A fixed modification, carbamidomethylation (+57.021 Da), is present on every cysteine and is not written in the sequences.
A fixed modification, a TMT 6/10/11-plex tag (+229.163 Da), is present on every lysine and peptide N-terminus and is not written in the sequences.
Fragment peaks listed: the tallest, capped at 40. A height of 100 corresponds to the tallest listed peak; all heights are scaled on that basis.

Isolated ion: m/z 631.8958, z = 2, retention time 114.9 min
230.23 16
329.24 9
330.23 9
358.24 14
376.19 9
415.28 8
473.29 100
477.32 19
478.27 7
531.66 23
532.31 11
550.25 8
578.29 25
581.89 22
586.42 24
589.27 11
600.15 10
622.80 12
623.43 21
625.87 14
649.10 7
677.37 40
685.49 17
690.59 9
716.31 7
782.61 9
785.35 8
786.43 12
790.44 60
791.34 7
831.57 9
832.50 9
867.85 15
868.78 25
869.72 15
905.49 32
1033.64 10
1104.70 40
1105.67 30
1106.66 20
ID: QGYVIPK (prob. 99%)
Molecular formula: C54[13C]8H101N11[15N]2O14 | Precursor mass error: -2.3 ppm | Explained intensity: 48% | Backbone bonds with an ion: 6 of 6 | Source protein: Cytochrome P450 2E1 (Cyp2e1, P05182) | Position in protein: 379-385 | Protein's organism: Rattus norvegicus | Measured neutral mass: 1261.777 Da | Cleavage: one end was not made by the enzyme | Residues the ladder does not order: none
Annotation:
y1+	376.19
y2+	473.29
y3+	586.42
y4+	685.49
y6+	905.49
b1+	358.24
b2+	415.28
b3+	578.29
b4+	677.37
b5+	790.44
y5-NH3+	831.57
a3+	550.25
p-H2O++	622.80
b5+ isotope	791.34

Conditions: The sample was taken from Rattus norvegicus. The sample: strain: Han Wistar (RjHan:WI); time: 12 weeks on diet; diet: CDAA and CSAA animals mixed in one TMT plex. The proteins underwent trypsin digestion. MS2 spectra: CID, acquired on Orbitrap Fusion Lumos. Fragment m/z values are accurate only to about 0.5.